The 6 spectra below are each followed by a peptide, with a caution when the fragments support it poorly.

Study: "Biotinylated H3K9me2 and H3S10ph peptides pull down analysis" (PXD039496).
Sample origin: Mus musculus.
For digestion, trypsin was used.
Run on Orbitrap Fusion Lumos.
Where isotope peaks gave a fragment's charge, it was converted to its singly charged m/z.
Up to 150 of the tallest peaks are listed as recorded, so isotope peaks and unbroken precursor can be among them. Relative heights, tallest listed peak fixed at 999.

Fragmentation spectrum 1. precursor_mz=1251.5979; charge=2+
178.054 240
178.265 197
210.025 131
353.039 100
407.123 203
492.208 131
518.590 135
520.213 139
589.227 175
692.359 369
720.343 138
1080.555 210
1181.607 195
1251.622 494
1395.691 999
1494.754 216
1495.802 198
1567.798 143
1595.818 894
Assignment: M(+15.99)SGDLSSNVTVS(+27.99)VTSSTISSNVASK (prob. 0.35)
Observed mass: 2501.181 Da
Annotated peaks:
* 407.123 = b4
* 520.213 = b5
* 589.227 = b6-H2O
* 692.359 = y7
* 1080.555 = y11
* 1181.607 = y12
* 1395.691 = y14
* 1494.754 = y15
* 1595.818 = y16

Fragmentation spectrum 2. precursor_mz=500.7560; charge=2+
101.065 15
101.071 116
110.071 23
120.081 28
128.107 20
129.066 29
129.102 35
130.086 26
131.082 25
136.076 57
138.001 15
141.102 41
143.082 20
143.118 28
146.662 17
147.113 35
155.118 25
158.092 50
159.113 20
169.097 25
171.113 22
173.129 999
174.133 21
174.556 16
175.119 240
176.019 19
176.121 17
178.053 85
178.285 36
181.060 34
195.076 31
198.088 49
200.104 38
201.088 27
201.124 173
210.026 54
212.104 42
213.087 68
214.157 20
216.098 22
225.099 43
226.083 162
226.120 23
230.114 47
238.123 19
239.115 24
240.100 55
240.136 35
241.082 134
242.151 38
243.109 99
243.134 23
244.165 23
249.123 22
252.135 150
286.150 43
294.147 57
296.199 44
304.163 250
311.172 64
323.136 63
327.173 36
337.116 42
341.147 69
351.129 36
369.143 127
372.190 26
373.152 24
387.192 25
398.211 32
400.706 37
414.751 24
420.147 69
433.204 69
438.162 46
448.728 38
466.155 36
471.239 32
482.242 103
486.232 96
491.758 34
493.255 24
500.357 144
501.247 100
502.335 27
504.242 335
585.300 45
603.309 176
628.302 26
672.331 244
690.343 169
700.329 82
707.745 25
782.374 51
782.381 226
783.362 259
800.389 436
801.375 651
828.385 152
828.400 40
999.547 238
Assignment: SLQS(-18.01)VAEER (prob. 0.55)
Observed mass: 999.497 Da
Annotated peaks:
* 101.071 = imm. Q
* 141.102 = int(S(-18.01)V-CO)
* 143.118 = int(VA-CO)
* 158.092 = y1-NH3
* 169.097 = int(S(-18.01)V)
* 171.113 = int(VA)
* 173.129 = a2
* 174.133 = a2 13C
* 175.119 = y1
* 176.121 = y1 13C
* 198.088 = int(QS(-18.01))
* 201.088 = int(AE)
* 201.124 = b2
* 214.157 = int(LQ-CO)
* 240.136 = int(S(-18.01)VA)
* 242.151 = int(LQ)
* 286.150 = y2-H2O
* 304.163 = y2
* 311.172 = b3-H2O
* 433.204 = y3
* 448.728 = y8-NH3^2+
* 486.232 = y4-H2O
* 491.758 = precursor-H2O^2+
* 504.242 = y4
* 585.300 = y5-H2O
* 603.309 = y5
* 672.331 = y6
* 782.381 = y7-H2O
* 783.362 = y7-NH3
* 800.389 = y7

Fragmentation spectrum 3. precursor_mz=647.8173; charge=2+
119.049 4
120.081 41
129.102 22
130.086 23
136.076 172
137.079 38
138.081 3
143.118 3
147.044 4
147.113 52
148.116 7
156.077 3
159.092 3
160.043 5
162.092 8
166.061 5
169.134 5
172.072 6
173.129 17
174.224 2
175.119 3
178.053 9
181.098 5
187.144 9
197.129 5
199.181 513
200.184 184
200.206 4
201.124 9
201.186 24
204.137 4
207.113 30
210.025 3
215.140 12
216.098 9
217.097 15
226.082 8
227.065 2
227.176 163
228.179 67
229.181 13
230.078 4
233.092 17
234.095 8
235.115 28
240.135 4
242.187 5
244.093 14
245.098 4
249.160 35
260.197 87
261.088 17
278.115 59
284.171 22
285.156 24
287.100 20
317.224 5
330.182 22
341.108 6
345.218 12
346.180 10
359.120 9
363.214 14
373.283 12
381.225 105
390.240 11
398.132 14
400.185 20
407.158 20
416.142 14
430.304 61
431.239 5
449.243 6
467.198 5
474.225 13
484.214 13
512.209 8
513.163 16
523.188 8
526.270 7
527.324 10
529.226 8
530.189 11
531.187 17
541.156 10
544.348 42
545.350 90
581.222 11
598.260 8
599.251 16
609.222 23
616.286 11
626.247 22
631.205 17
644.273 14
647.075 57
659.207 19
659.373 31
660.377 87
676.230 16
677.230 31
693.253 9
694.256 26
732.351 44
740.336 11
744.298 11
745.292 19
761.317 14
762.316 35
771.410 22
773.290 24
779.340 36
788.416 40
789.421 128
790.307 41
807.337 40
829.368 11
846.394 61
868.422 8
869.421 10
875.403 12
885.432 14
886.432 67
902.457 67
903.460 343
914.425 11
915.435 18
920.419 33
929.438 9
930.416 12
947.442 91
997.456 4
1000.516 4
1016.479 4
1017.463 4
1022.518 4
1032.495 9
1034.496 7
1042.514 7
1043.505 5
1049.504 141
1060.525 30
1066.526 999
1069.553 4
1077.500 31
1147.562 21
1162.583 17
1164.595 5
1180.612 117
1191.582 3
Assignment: FSLTNGMYPHK (prob. 0.99)
Bonds covered: 8 of 10
Protein match: Large ribosomal subunit protein eL6 (Rpl6, P47911)
Organism: Mus musculus
Observed mass: 1293.620 Da
Specificity: one end was not made by the enzyme
Annotated peaks:
* 120.081 = imm. F
* 129.102 = y1-H2O
* 130.086 = y1-NH3
* 136.076 = imm. Y
* 137.079 = imm. Y 13C
* 138.081 = imm. Y 13C2
* 147.113 = y1
* 148.116 = y1 13C
* 207.113 = a2
* 217.097 = b2-H2O
* 284.171 = y2
* 330.182 = b3-H2O
* 363.214 = y3-H2O
* 381.225 = y3
* 449.243 = b4
* 474.225 = y8^2+
* 732.351 = y6
* 829.368 = y7-NH3
* 846.394 = y7
* 929.438 = y8-H2O
* 930.416 = y8-NH3
* 947.442 = y8
* 1042.514 = y9-H2O
* 1060.525 = y9
* 1147.562 = y10

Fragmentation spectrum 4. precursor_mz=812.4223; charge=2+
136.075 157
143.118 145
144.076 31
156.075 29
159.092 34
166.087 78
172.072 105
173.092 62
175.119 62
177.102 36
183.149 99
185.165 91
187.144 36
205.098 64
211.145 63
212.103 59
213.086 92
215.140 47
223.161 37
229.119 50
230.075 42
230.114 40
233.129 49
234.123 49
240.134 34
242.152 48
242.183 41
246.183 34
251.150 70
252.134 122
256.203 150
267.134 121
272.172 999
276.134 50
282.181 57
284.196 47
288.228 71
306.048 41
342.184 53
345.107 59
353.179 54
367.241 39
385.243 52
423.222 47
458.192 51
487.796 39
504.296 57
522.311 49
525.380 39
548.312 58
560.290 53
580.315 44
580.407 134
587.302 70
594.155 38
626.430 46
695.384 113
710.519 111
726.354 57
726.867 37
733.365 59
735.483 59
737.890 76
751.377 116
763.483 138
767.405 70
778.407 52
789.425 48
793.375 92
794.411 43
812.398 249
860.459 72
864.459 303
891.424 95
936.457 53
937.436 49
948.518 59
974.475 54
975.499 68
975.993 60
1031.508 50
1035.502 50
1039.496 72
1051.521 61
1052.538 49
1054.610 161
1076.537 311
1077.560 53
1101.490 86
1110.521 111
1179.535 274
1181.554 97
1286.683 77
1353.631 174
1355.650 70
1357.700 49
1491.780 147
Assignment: IHVQGTDLPDPIATF (prob. 0.99)
Bonds covered: 8 of 14
Protein match: Probable ATP-dependent RNA helicase DDX52 (Ddx52, Q8K301)
Organism: Mus musculus
Observed mass: 1622.830 Da
Specificity: one end was not made by the enzyme
Annotated peaks:
* 166.087 = y1
* 251.150 = b2
* 267.134 = y2
* 548.312 = y5
* 587.302 = b11^2+
* 733.365 = b7-H2O
* 751.377 = b7
* 864.459 = b8
* 1076.537 = b10
* 1286.683 = b12
* 1357.700 = b13

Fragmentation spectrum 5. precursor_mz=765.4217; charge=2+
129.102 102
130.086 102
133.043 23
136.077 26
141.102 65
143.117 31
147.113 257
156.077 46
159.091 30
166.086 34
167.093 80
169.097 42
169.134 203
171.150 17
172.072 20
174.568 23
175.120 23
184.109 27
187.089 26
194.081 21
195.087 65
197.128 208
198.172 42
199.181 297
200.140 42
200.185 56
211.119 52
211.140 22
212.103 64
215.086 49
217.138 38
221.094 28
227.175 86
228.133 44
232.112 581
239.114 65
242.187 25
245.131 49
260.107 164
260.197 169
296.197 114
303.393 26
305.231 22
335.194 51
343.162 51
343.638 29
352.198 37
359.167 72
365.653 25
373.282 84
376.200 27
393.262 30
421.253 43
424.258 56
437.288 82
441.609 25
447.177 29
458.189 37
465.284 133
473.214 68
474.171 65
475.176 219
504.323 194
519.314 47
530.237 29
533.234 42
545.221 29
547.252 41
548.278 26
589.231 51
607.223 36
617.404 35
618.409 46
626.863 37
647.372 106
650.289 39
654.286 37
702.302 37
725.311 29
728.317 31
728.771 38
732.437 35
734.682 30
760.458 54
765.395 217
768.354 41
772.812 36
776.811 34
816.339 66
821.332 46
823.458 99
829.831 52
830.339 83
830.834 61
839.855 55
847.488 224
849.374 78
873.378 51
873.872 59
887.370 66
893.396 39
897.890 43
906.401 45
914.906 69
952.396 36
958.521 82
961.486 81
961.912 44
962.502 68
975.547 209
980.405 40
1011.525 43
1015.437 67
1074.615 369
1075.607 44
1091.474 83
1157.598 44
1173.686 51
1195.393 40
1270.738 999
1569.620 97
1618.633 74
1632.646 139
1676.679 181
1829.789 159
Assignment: C(+57.02)VPVVQSLQALTSK (prob. 0.99)
Bonds covered: 10 of 13
Protein match: ATP-dependent DNA helicase DDX31 (Ddx31, Q6NZQ2)
Organism: Mus musculus
Observed mass: 1528.829 Da
Specificity: one end was not made by the enzyme
Annotated peaks:
* 129.102 = y1-H2O
* 130.086 = y1-NH3
* 133.043 = a1
* 147.113 = y1
* 232.112 = a2
* 260.107 = b2
* 296.197 = int(VPV)
* 335.194 = y3
* 424.258 = int(PVVQ)
* 519.314 = y5
* 626.863 = y12-H2O^2+
* 647.372 = y6
* 760.458 = y7
* 847.488 = y8
* 958.521 = y9-NH3
* 975.547 = y9
* 1011.525 = b9
* 1074.615 = y10
* 1173.686 = y11
* 1270.738 = y12

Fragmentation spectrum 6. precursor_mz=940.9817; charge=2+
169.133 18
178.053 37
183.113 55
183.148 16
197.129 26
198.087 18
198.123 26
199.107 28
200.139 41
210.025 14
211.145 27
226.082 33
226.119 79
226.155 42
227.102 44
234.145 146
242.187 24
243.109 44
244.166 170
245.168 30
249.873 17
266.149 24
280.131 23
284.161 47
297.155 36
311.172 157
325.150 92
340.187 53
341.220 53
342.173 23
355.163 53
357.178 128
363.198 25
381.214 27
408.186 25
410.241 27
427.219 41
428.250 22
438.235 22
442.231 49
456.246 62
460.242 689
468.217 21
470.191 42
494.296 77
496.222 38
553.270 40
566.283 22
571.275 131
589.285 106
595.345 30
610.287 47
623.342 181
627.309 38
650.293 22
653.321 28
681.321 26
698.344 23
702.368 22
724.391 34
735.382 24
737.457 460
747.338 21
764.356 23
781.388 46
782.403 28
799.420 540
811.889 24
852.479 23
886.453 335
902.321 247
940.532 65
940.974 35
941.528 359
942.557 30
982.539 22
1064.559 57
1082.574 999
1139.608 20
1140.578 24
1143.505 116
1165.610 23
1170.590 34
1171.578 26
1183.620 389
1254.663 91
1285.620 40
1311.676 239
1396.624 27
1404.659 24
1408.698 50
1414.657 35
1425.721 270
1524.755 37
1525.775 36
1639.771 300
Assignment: LS(+27.99)QVNGATPVSPIEPESK (prob. 0.80)
Observed mass: 1879.949 Da
Annotated peaks:
* 169.133 = int(PV-CO)
* 183.148 = int(PI-CO)
* 197.129 = int(PV)
* 199.107 = int(TP)
* 211.145 = int(PI)
* 227.102 = int(EP)
* 234.145 = y2
* 243.109 = int(NGA)
* 266.149 = int(PVS-H2O)
* 284.161 = int(PVS)
* 340.187 = int(PIE)
* 357.178 = b3
* 381.214 = int(PVSP)
* 427.219 = int(SPIE)
* 428.250 = a4
* 438.235 = b4-H2O
* 442.231 = y4-H2O
* 456.246 = b4
* 460.242 = y4
* 494.296 = int(PVSPI)
* 566.283 = int(PIEPE)
* 571.275 = y5-H2O
* 589.285 = y5
* 610.287 = b6-NH3
* 623.342 = int(PVSPIE)
* 627.309 = b6
* 681.321 = b7-NH3
* 698.344 = b7
* 702.368 = y6
* 781.388 = b8-H2O
* 782.403 = y7-NH3
* 799.420 = y7
* 886.453 = y8
* 1064.559 = y10-H2O
* 1082.574 = y10
* 1165.610 = y11-H2O
* 1183.620 = y11
* 1254.663 = y12
* 1311.676 = y13
* 1408.698 = y14-NH3
* 1425.721 = y14